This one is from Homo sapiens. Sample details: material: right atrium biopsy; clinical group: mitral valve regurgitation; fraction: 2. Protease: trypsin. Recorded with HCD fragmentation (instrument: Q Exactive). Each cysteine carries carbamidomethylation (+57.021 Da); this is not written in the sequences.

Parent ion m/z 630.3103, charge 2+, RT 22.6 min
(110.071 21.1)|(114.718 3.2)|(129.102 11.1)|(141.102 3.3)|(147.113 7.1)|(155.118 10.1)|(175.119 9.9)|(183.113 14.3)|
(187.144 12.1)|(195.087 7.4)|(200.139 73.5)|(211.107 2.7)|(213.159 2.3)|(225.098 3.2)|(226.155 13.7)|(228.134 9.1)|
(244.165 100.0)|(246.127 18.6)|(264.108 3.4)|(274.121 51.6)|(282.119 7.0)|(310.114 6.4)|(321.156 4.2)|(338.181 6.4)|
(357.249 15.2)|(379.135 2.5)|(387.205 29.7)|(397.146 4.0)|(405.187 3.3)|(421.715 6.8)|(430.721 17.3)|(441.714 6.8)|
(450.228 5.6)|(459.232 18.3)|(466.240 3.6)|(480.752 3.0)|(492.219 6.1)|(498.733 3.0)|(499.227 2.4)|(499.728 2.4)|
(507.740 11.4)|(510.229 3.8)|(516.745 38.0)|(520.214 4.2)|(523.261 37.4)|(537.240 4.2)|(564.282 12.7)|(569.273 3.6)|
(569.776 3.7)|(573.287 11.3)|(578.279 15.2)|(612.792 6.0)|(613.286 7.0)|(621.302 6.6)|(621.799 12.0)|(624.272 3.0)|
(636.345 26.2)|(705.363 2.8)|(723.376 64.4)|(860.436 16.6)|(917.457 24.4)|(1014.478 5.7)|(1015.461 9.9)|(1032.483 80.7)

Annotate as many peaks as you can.
1032.483 → y9
200.139 → a2
723.376 → y6
516.745 → y9++
523.261 → y4
636.345 → y5
917.457 → y8
110.071 → imm(H)
459.232 → y8++
430.721 → y7++
860.436 → y7
564.282 → y10-H2O++
621.799 → precursor-NH3++
507.740 → y9-H2O++
573.287 → y10++
175.119 → y1
1015.461 → y9-NH3
228.134 → b2
195.087 → internal GH
282.119 → internal GHS
421.715 → y7-H2O++
621.302 → precursor-H2O++
310.114 → internal N(deam)GH
338.181 → y2
1014.478 → y9-H2O
450.228 → y8-H2O++
321.156 → y2-NH3
520.214 → b5-NH3
537.240 → b5
397.146 → internal N(deam)GHS
466.240 → y3
264.108 → internal GHS-H2O
225.098 → internal HS
624.272 → b6
705.363 → y6-H2O
211.107 → b2-NH3

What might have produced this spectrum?
NLN(deam)GHSIGQYR
Certainty: very high, 99%
Lower-ranked matches: n/a

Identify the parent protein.
Methionine aminopeptidase 2 (METAP2, P50579), residues 327 to 337.